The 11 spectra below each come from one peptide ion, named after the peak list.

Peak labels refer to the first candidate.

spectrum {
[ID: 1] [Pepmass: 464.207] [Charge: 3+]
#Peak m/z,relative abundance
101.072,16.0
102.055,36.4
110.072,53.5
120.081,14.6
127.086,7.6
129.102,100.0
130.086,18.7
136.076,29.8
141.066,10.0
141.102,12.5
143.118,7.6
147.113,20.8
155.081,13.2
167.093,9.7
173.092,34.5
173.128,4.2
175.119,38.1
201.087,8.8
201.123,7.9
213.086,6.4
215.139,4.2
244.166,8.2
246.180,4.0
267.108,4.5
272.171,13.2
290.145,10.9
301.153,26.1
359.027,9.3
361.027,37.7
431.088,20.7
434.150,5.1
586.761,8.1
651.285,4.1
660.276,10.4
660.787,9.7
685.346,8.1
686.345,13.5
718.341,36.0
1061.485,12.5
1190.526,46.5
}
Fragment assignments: y1 = 175.119, y2 = 290.145, y8 = 1061.485, y9 = 1190.526, b2 = 201.087, y9-H2O++ = 586.761, y10-H2O++ = 651.285, a2 = 173.092, imm E = 102.055
Peptide: AEEERVEEEDR
Match probability: 0.99
Could also be: none
Calculated mass: 1389.6008 Da
Share of listed intensity explained: 27%
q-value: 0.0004

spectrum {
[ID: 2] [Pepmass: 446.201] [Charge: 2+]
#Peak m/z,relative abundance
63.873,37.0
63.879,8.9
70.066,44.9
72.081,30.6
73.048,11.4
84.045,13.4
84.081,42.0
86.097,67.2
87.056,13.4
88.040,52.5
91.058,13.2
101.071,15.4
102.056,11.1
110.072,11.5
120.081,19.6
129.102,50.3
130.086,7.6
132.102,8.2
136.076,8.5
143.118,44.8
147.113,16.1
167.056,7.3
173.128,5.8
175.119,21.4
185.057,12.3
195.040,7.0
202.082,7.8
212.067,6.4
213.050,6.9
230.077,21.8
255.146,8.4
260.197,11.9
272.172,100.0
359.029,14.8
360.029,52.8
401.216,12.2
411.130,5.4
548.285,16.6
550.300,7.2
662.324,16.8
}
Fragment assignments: y1 = 175.119, y2 = 272.172, y3 = 401.216, y4 = 548.285, y5 = 662.324, b2 = 230.077, y2-NH3 = 255.146, b2-H2O = 212.067, b2-NH3 = 213.050, a1 = 88.040, a2 = 202.082, imm P = 70.066, imm E-H2O = 84.045, imm N = 87.056, imm E = 102.056, imm F = 120.081
Peptide: DNNFEPR
Match probability: 0.99
Could also be: none
Calculated mass: 890.3882 Da
Share of listed intensity explained: 43%
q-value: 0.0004
Source protein: Neuroendocrine convertase 1 (Pcsk1, P63239)

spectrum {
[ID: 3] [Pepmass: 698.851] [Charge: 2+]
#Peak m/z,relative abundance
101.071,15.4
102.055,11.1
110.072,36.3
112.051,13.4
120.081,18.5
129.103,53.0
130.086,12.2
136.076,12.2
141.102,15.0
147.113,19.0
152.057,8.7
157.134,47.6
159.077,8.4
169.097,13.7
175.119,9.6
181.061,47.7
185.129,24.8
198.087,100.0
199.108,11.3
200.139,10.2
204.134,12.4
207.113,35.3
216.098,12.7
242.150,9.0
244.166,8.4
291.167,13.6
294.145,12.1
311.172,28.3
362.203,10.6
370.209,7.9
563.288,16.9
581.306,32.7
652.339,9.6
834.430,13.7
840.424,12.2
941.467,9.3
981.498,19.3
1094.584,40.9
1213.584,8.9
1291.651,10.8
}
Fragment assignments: y1 = 147.113, y2 = 204.134, y3 = 291.167, y8 = 840.424, y9 = 941.467, y1-H2O = 129.103, y1-NH3 = 130.086, imm E = 102.055, imm Y = 136.076
Peptide: DLINTGIYESSGK
Match probability: 0.90
Could also be: none
Calculated mass: 1395.6882 Da
Share of listed intensity explained: 19%
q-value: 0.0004

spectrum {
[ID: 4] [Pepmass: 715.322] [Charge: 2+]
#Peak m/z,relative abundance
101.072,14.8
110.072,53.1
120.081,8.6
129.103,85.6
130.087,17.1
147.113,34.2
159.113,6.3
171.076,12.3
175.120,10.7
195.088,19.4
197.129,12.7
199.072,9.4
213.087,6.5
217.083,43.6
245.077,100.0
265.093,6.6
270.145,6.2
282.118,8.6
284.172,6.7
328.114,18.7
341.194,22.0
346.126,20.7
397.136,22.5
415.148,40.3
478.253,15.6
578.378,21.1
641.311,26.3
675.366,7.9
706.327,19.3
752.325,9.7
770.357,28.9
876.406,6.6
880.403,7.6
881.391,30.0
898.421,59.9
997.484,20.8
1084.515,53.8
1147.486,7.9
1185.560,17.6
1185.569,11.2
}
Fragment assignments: y1 = 147.113, y2 = 284.172, y3 = 341.194, y4 = 478.253, y5 = 641.311, y6 = 770.357, y7 = 898.421, y8 = 997.484, y9 = 1084.515, y10 = 1185.560, b2 = 245.077, b3 = 346.126, y1-H2O = 129.103, y1-NH3 = 130.087, y7-H2O = 880.403, y7-NH3 = 881.391, b3-H2O = 328.114, b4-H2O = 415.148, a2 = 217.083, int HG = 195.088, imm Q = 101.072, imm H = 110.072
Peptide: DETSVQEYHGHK
Match probability: 0.99
Could also be: none
Calculated mass: 1428.6270 Da
Share of listed intensity explained: 79%
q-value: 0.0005
Source protein: Prolyl endopeptidase (Prep, Q9QUR6)

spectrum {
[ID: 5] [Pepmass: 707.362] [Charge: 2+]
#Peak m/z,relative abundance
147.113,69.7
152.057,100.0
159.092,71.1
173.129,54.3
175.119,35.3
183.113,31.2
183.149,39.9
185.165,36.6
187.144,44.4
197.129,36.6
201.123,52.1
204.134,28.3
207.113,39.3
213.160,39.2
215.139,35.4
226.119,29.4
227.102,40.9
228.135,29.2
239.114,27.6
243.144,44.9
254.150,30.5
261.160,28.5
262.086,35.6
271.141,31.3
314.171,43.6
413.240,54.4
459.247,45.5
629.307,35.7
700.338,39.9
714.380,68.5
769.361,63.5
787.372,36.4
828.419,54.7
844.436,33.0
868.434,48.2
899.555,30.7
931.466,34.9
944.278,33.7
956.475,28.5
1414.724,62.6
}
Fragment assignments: y1 = 175.119, y6 = 714.380, y7 = 828.419, y8 = 956.475, b2 = 201.123, b6 = 700.338, b2-H2O = 183.113, b3-H2O = 254.150, a2 = 173.129, imm W = 159.092
Peptide: ISAWQNPVLDDR
Match probability: 0.90
Could also be: none
Calculated mass: 1412.7048 Da
Share of listed intensity explained: 27%
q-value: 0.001
Source protein: Non-lysosomal glucosylceramidase (Gba2, Q69ZF3)

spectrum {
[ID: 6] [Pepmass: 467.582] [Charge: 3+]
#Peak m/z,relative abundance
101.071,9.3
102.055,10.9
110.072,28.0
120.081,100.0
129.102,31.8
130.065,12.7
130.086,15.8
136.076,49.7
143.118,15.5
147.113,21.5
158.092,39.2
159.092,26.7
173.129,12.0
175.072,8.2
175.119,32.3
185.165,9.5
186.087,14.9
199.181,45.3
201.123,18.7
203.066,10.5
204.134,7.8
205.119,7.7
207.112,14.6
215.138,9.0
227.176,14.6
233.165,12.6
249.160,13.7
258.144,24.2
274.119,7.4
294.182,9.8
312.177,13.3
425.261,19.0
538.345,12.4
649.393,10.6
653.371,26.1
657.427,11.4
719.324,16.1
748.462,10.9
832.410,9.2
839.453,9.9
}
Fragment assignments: y1 = 147.113, y2 = 294.182, y5++ = 312.177, b2 = 227.176, y1-H2O = 129.102, y1-NH3 = 130.086, a2 = 199.181, imm E = 102.055, imm F = 120.081
Peptide: LLFSESTSIEFK
Match probability: 0.90
Could also be: none
Calculated mass: 1399.7235 Da
Share of listed intensity explained: 34%
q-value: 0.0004

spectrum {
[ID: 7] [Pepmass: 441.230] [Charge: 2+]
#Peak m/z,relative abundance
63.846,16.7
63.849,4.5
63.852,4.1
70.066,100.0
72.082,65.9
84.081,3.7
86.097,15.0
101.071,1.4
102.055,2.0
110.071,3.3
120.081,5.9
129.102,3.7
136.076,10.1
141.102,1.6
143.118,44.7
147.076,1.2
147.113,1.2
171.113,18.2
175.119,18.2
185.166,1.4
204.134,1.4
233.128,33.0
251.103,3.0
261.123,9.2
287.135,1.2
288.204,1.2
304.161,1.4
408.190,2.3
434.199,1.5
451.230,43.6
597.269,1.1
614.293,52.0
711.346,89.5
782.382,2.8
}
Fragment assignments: y1 = 175.119, y2 = 304.161, y3 = 451.230, y4 = 614.293, y5 = 711.346, y6 = 782.382, b2 = 171.113, y2-NH3 = 287.135, y3-NH3 = 434.199, y4-NH3 = 597.269, a2 = 143.118, int PY-CO = 233.128, int PY = 261.123, int PYF = 408.190, imm P = 70.066, imm V = 72.082, imm E = 102.055, imm F = 120.081, imm Y = 136.076
Peptide: VAPYFER
Match probability: 0.99
Could also be: none
Calculated mass: 880.4443 Da
Share of listed intensity explained: 89%
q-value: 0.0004
Source protein: ERO1-like protein beta (Ero1b, Q8R2E9)

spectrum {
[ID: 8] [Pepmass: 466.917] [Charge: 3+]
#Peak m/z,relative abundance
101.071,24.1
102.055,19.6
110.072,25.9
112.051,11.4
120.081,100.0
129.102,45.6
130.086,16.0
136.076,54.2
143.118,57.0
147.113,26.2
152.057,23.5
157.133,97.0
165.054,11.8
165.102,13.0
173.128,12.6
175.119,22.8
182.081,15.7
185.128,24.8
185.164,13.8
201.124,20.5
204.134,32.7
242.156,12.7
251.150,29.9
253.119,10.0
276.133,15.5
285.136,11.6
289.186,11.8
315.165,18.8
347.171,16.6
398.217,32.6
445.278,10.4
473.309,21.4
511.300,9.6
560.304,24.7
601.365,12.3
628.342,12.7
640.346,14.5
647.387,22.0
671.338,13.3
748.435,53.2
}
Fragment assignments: y1 = 147.113, y2 = 204.134, y4 = 445.278, y5 = 560.304, b2 = 251.150, b3 = 398.217, b4 = 511.300, b5 = 640.346, y1-H2O = 129.102, y1-NH3 = 130.086, y3-NH3 = 315.165, y6-NH3 = 671.338, imm Q = 101.071, imm E = 102.055, imm H = 110.072, imm F = 120.081
Peptide: IHFIEAQDLQGK
Match probability: 0.99
Could also be: none
Calculated mass: 1397.7303 Da
Share of listed intensity explained: 43%
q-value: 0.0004
Source protein: Extended synaptotagmin-2 (Esyt2, Q3TZZ7)

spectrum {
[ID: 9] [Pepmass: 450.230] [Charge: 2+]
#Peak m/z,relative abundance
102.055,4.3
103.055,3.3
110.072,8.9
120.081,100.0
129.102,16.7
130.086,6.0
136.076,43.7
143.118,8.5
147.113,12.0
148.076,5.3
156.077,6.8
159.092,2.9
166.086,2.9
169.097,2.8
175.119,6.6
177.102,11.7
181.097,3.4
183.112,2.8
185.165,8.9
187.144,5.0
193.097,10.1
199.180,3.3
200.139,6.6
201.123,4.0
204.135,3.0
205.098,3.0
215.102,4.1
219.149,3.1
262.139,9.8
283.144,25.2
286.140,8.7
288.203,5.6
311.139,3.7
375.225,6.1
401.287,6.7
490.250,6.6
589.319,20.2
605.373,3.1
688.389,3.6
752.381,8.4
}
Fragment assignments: y1 = 147.113, y2 = 262.139, y3 = 375.225, y4 = 490.250, y5 = 589.319, y6 = 752.381, b2 = 311.139, y1-H2O = 129.102, y1-NH3 = 130.086, a2 = 283.144, int VD = 215.102, imm F = 120.081, imm Y = 136.076
Peptide: FYVDLDK
Match probability: 0.99
Could also be: none
Calculated mass: 898.4436 Da
Share of listed intensity explained: 64%
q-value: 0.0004

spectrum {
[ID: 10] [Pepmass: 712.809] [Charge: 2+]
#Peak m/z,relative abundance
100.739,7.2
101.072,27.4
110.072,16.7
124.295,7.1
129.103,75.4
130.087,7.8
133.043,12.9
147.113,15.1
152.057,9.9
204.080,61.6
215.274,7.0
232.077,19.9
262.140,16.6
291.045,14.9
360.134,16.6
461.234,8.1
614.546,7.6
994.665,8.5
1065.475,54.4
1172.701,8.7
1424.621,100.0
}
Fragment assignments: y1 = 147.113, y2 = 262.140, y5 = 461.234, y10 = 1065.475, b2 = 232.077, b3 = 360.134, y1-H2O = 129.103, y1-NH3 = 130.087, a1 = 133.043, a2 = 204.080, imm Q = 101.072
Peptide: C[+57.0215]AQGC[+57.0215]VC[+57.0215]KGAADK
Match probability: 0.90
Could also be: none
Calculated mass: 1423.6006 Da
Share of listed intensity explained: 63%
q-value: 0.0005
Source protein: Metallothionein-1 (Mt1, P02802)

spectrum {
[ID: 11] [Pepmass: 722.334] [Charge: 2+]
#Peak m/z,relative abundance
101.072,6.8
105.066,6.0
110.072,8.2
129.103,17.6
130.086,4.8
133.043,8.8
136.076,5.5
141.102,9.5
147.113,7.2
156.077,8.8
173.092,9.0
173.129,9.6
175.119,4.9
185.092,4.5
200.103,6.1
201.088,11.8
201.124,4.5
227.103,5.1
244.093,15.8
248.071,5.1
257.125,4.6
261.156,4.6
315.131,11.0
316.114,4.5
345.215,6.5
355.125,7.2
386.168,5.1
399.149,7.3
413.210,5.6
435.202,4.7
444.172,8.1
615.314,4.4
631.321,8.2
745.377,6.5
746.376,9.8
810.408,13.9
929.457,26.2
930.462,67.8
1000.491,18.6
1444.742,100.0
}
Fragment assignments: y1 = 147.113, y3 = 345.215, y7 = 745.377, y9 = 929.457, y10 = 1000.491, b2 = 201.088, b3 = 316.114, b5 = 444.172, y1-H2O = 129.103, y1-NH3 = 130.086, b4-H2O = 355.125, a2 = 173.092, int GAA = 200.103, int DGA = 244.093, int DGAA = 315.131
Peptide: AEDGAAPSPSSETPK
Match probability: 0.99
Could also be: none
Calculated mass: 1442.6525 Da
Share of listed intensity explained: 33%
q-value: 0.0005
Source protein: Myristoylated alanine-rich C-kinase substrate (Marcks, P26645)

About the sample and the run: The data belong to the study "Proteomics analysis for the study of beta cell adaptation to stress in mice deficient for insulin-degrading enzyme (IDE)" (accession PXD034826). The sample analysed here came from Mus musculus. Protease: trypsin. Instrument = timsTOF. Note that fragments of known charge are reported as if singly charged.